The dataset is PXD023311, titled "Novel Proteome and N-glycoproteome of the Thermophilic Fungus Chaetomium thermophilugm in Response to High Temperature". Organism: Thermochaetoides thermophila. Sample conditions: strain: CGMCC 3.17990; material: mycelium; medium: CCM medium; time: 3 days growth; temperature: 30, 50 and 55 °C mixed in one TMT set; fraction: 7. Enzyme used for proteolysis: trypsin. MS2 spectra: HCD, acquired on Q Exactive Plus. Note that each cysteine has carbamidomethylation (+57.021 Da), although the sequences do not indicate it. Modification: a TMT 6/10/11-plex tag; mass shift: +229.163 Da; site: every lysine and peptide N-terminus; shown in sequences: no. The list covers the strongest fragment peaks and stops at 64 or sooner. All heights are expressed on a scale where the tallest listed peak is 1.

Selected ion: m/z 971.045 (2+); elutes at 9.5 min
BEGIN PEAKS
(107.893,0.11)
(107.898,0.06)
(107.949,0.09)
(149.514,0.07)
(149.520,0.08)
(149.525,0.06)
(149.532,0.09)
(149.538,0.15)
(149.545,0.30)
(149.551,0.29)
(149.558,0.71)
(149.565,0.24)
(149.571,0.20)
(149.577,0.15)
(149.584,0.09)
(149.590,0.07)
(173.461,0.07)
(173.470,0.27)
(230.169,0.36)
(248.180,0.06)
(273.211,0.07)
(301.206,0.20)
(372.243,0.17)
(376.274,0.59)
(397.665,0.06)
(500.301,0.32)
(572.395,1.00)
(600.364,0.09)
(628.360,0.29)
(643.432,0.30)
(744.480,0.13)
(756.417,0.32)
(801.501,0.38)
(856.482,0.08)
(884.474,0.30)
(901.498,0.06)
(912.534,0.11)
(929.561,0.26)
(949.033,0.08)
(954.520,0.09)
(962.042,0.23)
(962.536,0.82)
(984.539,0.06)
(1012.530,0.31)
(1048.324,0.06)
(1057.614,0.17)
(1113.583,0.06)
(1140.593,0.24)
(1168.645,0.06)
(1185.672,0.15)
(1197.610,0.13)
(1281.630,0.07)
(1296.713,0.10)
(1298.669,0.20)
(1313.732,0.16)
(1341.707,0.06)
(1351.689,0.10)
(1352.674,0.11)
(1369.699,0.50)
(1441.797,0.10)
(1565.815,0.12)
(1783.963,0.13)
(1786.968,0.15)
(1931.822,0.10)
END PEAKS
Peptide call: AAQQQQQQGTAPVK
Certainty: 99%
Close rivals: none found
Modifications: only the fixed ones; Chemical formula: C77[13C]8H143N23[15N]2O26; Calculated monoisotopic mass: 1940.0845 Da; Backbone bonds with an ion: 12 of 13; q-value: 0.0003; Order not shown by the fragments: P12-V13
Matched peaks: 572.395 = y_3, 962.536 = prec-NH3^2, 376.274 = y_1, 1369.699 = b_11, 801.501 = y_6, 230.169 = cleaved tag, 756.417 = b_5, 500.301 = b_3, 1012.530 = b_7, 643.432 = y_4, 884.474 = b_6, 628.360 = b_4, 929.561 = y_7, 1140.593 = b_8, 962.042 = prec-H2O^2, 1298.669 = b_10, 301.206 = b_1, 372.243 = b_2, 1057.614 = y_8, 1313.732 = y_10, 1185.672 = y_9, 1197.610 = b_9, 744.480 = y_5, 1565.815 = b_13, 912.534 = y_7-NH3, 1352.674 = b_11-NH3, 1351.689 = b_11-H2O, 1296.713 = y_10-NH3, 1441.797 = y_11, 600.364 = a_4, 856.482 = a_6, 273.211 = a_1, 1281.630 = b_10-NH3, 1168.645 = y_9-NH3, 1341.707 = a_11, 984.539 = a_7